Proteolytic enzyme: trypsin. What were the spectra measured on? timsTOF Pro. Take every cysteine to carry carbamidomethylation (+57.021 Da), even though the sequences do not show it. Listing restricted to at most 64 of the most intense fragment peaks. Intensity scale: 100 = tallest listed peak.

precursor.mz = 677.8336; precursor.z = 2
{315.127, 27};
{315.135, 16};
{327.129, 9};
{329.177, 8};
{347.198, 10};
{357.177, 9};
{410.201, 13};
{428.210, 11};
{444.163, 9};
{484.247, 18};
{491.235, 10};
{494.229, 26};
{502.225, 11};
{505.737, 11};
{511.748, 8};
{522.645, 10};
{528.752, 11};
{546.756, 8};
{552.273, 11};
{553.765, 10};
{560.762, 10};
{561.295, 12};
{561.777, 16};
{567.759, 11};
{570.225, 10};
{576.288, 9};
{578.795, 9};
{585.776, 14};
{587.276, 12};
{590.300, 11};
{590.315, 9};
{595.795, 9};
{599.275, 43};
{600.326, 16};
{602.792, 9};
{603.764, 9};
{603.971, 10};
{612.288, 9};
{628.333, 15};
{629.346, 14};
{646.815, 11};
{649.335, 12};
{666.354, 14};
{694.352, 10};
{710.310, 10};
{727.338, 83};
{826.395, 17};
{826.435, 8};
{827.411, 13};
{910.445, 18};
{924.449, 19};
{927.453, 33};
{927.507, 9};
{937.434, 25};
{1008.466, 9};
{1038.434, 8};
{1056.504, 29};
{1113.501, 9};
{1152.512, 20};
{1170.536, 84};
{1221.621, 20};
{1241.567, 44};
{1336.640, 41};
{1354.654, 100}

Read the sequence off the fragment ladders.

Precursor m/z 677.8336, charge 2+, neutral mass 1353.653 Da.

y fragments, read from the C-terminus, starting with one water and one proton (19.018):
y 347.198: +328.180 = a stretch that the mass alone does not identify
y 484.247: +137.049 = H
y 599.275: +115.028 = D
y 727.338: +128.063 = Q
y 826.395: +99.057 = V
y 927.453: +101.058 = T
y 1056.504: +129.051 = E
y 1170.536: +114.032 = tentatively N, or G + G
y 1241.567: +71.031 = A
From the final y ion to the whole peptide (MH+): 113.09 = L/I

The b series is read from the N-terminus and starts from a proton (1.007):
b 428.210: +427.203 = a stretch that the mass alone does not identify
b 628.333: +200.123 = a gap that could be L/I + S, or T + V
b 1008.466: +380.133 = a stretch that the mass alone does not identify
From the final b ion to the full peptide (MH+, water subtracted): 328.18 = a stretch that the mass alone does not identify

That gives LA[gap 114.032]ETVQDH[gap 328.180]; these steps do not settle the rest. L = Leu or Ile.

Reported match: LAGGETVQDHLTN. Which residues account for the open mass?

- GG: calculated 114.043, observed 114.032
- LTN: calculated 328.175, observed 328.180
The whole peptide comes to 1353.652 Da, against 1353.653 measured.

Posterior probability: 99%
Peak labels: int(AGGE) = 315.127; y(3)-H2O = 329.177; y(3) = 347.198; b(5)-H2O = 410.201; b(5) = 428.210; y(4) = 484.247; y(9)²⁺ = 528.752; b(11)-H2O²⁺ = 552.273; y(11)²⁺ = 585.776; y(5) = 599.275; b(12)-H2O²⁺ = 602.792; y(12)-H2O²⁺ = 612.288; b(7) = 628.333; y(6)-NH3 = 710.310; y(6) = 727.338; y(7) = 826.395; y(8) = 927.453; b(10) = 1008.466; y(9) = 1056.504; y(10) = 1113.501; y(11)-H2O = 1152.512; y(11) = 1170.536; y(12) = 1241.567; p = 1354.654